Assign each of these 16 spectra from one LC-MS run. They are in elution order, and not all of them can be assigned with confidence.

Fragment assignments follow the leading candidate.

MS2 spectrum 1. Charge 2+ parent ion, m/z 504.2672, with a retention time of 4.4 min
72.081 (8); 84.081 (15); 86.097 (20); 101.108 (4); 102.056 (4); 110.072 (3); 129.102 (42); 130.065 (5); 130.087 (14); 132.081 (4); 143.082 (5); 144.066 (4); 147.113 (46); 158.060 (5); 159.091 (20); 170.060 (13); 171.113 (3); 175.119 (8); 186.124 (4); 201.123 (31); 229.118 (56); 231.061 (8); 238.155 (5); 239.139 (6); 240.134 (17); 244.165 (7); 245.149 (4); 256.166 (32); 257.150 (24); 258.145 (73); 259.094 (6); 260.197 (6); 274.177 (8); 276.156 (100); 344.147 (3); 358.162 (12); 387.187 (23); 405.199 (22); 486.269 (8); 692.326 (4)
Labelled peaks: none made
Plausible peptides: unassigned

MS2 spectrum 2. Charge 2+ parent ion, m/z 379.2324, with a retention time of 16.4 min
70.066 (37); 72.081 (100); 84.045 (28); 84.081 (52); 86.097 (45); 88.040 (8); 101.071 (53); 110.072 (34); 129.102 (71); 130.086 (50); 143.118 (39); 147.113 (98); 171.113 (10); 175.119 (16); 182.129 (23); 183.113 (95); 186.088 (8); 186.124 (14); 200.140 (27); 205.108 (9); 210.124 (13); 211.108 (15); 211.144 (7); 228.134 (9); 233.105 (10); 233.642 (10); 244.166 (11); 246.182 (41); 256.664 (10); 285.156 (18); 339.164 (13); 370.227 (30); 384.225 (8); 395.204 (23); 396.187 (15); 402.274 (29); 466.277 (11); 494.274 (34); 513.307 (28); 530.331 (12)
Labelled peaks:
147.113  y1
246.182  y2
402.274  y4
530.331  y5
228.134  b2
129.102  y1-H2O
130.086  y1-NH3
513.307  y5-NH3
210.124  b2-H2O
211.108  b2-NH3
339.164  b3-NH3
395.204  b4-H2O
396.187  b4-NH3
494.274  b5-H2O
101.071  a1
200.140  a2
370.227  precursor-H2O++
186.088  QG internal
285.156  VQG internal
384.225  VQGV internal
72.081  immonium V
84.045  immonium Q-NH3
84.081  immonium K-NH3
Plausible peptides: {"QVQGVVK": "85%", "something unlisted": "15%"}
Modifications: none | Error: +1.1 ppm

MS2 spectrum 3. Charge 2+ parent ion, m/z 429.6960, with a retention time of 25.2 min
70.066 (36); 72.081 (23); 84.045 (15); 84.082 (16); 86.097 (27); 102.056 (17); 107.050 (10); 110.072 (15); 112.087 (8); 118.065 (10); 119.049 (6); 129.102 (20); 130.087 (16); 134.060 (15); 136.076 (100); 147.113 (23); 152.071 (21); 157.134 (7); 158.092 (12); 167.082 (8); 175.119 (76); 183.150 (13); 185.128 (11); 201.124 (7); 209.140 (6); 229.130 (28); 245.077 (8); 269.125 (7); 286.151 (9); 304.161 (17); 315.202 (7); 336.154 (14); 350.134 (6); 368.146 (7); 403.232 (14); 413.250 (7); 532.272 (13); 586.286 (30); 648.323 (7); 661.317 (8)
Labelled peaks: none made
Plausible peptides: none found

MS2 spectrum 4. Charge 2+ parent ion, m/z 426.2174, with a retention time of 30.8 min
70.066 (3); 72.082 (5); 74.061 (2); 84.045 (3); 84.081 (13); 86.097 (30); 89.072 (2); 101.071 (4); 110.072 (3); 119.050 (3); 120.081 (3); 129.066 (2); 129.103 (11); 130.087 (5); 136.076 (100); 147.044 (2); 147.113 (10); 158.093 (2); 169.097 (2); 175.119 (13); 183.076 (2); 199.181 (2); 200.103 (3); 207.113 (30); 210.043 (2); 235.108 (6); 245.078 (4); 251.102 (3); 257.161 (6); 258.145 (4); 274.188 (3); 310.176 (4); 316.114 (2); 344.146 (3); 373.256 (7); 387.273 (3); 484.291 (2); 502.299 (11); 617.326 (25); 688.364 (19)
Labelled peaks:
175.119  y1
274.188  y2
502.299  y4
617.326  y5
235.108  b2
158.093  y1-NH3
257.161  y2-NH3
484.291  y4-H2O
207.113  a2
344.146  DID internal
72.082  immonium V
86.097  immonium L/I
120.081  immonium F
Plausible peptides: {"FSDIDVR": "60%", "YDEAVVR": "10%", "something unlisted": "30%"}
More than one peptide fits the precursor and some of the fragments.

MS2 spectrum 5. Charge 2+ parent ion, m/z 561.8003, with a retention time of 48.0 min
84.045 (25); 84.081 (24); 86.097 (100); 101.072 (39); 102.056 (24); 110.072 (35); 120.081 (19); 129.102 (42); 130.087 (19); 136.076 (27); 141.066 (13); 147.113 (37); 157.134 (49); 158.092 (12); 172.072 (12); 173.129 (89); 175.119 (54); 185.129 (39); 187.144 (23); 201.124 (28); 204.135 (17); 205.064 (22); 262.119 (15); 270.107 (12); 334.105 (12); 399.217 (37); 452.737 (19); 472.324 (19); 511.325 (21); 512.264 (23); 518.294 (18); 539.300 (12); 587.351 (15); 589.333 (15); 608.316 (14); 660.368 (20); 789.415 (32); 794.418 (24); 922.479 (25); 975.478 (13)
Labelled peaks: none made
Plausible peptides: no reliable match

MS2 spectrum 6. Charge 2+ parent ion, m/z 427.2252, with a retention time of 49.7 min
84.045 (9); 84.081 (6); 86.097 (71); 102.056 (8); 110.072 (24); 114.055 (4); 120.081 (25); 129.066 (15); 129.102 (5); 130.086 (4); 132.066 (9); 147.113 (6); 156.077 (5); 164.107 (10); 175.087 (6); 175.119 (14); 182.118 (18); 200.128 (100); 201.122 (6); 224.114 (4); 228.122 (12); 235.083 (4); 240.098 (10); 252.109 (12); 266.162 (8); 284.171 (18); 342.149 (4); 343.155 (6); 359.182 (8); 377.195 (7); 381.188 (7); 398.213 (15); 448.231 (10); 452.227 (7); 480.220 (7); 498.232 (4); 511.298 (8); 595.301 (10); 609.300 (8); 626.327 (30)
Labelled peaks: none made
Plausible peptides: none found

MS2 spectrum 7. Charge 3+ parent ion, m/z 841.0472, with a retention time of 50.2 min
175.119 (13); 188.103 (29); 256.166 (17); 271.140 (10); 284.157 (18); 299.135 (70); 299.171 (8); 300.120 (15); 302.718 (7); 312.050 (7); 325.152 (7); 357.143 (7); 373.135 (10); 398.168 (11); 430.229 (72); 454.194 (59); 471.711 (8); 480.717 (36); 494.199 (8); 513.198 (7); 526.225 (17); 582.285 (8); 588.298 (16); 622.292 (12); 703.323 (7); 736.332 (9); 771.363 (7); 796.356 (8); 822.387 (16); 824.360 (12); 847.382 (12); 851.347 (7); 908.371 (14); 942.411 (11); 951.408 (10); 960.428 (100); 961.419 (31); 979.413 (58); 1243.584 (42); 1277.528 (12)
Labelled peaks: none made
Plausible peptides: no reliable match

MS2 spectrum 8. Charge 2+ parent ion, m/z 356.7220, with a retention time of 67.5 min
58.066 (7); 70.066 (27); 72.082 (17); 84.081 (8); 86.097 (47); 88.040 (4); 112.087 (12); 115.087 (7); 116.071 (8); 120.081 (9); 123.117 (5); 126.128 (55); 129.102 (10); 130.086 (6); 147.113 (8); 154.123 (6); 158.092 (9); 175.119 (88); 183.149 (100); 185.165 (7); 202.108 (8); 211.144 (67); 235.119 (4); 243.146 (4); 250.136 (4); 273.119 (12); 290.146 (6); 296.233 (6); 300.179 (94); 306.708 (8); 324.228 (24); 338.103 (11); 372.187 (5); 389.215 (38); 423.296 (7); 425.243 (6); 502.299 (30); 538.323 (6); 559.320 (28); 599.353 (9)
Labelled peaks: none made
Plausible peptides: none found

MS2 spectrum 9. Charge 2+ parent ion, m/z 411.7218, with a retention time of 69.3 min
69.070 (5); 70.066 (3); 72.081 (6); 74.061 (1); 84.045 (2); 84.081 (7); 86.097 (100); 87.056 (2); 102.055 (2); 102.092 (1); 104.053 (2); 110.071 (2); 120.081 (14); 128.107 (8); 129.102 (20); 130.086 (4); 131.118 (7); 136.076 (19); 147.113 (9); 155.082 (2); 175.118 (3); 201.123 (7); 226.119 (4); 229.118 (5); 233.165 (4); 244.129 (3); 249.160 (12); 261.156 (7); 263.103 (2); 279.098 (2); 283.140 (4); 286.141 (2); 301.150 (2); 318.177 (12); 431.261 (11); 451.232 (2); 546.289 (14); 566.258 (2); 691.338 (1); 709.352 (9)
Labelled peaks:
147.113  y1
261.156  y2
546.289  y5
129.102  y1-H2O
130.086  y1-NH3
244.129  y2-NH3
249.160  a2
286.141  LGD internal
84.081  immonium K-NH3
86.097  immonium L/I
87.056  immonium N
136.076  immonium Y
Plausible peptides: {"YLLGDNK": "60%", "something unlisted": "40%"}

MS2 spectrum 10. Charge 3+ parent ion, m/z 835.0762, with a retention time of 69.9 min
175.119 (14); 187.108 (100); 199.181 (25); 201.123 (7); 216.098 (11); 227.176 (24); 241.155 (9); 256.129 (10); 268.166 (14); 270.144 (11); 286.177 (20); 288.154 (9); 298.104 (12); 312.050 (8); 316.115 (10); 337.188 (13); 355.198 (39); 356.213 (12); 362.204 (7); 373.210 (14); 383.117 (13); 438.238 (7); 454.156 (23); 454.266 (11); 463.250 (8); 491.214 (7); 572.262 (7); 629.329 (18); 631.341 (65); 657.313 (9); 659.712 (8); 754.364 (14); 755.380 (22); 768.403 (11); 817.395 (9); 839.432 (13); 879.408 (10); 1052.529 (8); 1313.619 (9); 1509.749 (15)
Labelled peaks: none made
Plausible peptides: no peptide assigned

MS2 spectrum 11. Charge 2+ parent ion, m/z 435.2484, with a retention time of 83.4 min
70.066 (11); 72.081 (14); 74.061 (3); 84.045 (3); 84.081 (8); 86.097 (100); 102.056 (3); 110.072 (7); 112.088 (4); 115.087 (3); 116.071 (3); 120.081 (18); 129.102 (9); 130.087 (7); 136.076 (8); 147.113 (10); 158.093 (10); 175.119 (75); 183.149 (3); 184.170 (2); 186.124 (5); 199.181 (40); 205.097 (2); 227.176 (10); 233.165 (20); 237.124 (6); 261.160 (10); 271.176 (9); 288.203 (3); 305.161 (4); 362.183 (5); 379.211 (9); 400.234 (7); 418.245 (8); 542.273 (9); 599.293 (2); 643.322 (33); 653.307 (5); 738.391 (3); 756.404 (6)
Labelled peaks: none made
Plausible peptides: unknown

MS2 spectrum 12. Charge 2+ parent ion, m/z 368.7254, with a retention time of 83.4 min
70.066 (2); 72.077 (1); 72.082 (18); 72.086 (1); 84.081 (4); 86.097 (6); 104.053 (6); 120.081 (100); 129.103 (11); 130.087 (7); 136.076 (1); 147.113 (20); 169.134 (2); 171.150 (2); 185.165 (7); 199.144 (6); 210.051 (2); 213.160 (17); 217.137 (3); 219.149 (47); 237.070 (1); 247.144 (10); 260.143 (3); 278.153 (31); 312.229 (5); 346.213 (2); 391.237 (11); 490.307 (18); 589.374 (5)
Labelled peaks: none made
Plausible peptides: unassigned

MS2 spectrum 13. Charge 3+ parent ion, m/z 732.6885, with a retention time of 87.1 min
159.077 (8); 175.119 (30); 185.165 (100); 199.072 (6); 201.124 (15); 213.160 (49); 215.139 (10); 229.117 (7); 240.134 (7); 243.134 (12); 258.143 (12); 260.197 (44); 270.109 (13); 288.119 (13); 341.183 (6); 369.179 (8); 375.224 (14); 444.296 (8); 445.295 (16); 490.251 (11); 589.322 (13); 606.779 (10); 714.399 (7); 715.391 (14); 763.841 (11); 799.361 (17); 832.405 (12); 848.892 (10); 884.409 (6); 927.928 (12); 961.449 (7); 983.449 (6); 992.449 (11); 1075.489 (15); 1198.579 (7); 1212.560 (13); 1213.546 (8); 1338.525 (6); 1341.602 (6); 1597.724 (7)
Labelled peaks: none made
Plausible peptides: no reliable match

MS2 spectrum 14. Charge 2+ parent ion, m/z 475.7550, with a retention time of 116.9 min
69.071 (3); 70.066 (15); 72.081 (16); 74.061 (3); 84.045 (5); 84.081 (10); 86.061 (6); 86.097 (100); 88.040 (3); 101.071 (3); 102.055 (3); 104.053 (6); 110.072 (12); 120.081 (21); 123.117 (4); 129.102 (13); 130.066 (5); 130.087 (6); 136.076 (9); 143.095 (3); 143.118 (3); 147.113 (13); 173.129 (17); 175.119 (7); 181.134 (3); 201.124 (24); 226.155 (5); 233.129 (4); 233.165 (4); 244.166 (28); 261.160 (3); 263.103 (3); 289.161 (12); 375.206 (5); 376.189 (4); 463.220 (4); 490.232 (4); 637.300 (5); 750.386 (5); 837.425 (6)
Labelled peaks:
147.113  y1
244.166  y2
375.206  y3
490.232  y4
637.300  y5
750.386  y6
837.425  y7
201.124  b2
129.102  y1-H2O
130.087  y1-NH3
226.155  y2-H2O
173.129  a2
233.165  IF-CO internal
261.160  IF internal
263.103  FD internal
376.189  IFD internal
463.220  SIFD internal
70.066  immonium P
84.081  immonium K-NH3
86.097  immonium L/I
88.040  immonium D
104.053  immonium M
120.081  immonium F
Plausible peptides: {"ISIFDMPK": "99%"}
Modifications: none | Error: +1.2 ppm

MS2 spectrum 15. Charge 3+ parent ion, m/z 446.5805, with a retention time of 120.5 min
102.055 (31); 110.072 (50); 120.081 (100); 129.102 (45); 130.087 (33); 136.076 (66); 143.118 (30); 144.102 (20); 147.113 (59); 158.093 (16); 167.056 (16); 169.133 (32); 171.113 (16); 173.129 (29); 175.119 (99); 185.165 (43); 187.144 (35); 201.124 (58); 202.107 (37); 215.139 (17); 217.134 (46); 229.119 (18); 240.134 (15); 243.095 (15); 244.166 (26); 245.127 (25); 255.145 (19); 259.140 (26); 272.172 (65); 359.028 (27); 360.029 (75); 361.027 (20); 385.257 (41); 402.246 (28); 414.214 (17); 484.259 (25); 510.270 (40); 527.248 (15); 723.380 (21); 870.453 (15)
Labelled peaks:
147.113  y1
723.380  y5
870.453  y6
484.259  y7++
201.124  b2
129.102  y1-H2O
130.087  y1-NH3
240.134  b3-H2O
173.129  a2
414.214  YLH internal
110.072  immonium H
120.081  immonium F
136.076  immonium Y
Plausible peptides: {"LSGLPFYLHYK": "90%"}
Modifications: none | Error: +1.3 ppm

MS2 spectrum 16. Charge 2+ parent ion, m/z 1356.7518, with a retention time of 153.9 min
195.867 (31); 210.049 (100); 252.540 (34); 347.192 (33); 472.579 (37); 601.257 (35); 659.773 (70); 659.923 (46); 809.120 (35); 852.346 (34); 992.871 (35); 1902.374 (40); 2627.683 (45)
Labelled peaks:
347.192  y3
Plausible peptides: {"M(ox)LTLYKNLEIEVTPHVEILLEAK": "60%", "something unlisted": "40%"}

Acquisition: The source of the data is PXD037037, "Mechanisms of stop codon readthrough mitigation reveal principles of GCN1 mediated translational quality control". The study's record names Caenorhabditis elegans and Homo sapiens. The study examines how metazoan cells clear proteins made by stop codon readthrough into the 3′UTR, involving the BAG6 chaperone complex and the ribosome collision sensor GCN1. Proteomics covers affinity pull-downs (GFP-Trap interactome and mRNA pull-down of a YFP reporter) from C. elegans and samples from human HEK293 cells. The digest was prepared with trypsin. Fragment spectra were generated by HCD and measured on Q Exactive HF.